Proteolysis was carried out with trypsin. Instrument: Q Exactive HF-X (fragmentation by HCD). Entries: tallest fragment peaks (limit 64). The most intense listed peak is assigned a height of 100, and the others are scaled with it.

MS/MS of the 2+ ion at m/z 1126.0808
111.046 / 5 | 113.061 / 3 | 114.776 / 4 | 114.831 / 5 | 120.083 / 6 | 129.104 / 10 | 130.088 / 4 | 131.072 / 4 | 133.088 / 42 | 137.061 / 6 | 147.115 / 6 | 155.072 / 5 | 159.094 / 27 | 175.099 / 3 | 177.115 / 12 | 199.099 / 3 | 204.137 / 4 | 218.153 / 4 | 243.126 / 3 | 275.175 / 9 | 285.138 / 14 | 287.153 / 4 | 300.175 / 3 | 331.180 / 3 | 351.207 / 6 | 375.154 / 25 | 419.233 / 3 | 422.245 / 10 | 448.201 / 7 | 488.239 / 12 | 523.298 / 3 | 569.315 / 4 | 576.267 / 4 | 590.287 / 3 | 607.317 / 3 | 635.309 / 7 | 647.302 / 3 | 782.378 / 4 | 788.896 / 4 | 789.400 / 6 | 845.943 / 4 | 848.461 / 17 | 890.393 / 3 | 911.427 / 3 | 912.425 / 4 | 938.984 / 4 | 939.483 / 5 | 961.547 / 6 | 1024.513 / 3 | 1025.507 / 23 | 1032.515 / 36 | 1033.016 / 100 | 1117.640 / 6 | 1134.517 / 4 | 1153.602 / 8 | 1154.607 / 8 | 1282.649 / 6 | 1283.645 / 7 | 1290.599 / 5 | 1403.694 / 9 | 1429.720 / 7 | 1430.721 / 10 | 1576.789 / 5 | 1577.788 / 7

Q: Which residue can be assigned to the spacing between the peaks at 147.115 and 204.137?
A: The step is 57.022; glycine (G) has residue mass 57.021 and matches it.

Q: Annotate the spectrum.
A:
m/z 120.083: Imm-F
m/z 129.104: y1-H2O
m/z 130.088: y1-NH3
m/z 147.115: y1
m/z 204.137: y2
m/z 285.138: b2
m/z 351.207: y3
m/z 422.245: y4
m/z 448.201: b3
m/z 523.298: y5
m/z 576.267: b5
m/z 647.302: b6
m/z 848.461: y8
m/z 890.393: b8
m/z 961.547: y9
m/z 1024.513: b19 2+
m/z 1117.640: y11
m/z 1134.517: b10
m/z 1290.599: b12
m/z 1403.694: b13

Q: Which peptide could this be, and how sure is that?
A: FHYGAAQDMLGVIPDLTAFGK
Probability correct: 99%

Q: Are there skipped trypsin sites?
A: Count: 0.